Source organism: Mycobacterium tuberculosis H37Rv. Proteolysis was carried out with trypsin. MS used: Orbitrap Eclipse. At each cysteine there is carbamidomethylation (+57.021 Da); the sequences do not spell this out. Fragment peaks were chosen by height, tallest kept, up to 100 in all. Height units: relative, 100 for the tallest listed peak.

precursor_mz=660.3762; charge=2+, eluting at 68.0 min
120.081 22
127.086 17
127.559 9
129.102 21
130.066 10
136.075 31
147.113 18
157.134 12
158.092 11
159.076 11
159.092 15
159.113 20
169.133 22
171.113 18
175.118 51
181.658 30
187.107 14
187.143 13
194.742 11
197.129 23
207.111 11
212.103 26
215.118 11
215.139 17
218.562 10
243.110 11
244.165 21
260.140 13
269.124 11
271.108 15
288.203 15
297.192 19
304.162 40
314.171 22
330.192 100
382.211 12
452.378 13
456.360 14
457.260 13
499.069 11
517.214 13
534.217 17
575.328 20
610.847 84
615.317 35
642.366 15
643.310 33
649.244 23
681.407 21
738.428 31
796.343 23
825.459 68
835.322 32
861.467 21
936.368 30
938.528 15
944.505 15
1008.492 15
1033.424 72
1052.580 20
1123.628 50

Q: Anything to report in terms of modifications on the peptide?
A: No, none.

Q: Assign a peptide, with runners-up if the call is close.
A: LGPGGISGPPLAQR
P(correct): 99%

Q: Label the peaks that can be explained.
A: 158.092 y1-NH3, 171.113 b2, 175.118 y1, 382.211 b5, 575.328 y12^2, 681.407 y6, 738.428 y7, 825.459 y8, 938.528 y9, 1052.580 y11

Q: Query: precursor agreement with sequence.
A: +1.6 ppm, based on a calculated m/z of 660.3751.

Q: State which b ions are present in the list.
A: b2 and b5.

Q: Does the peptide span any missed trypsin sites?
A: It has none.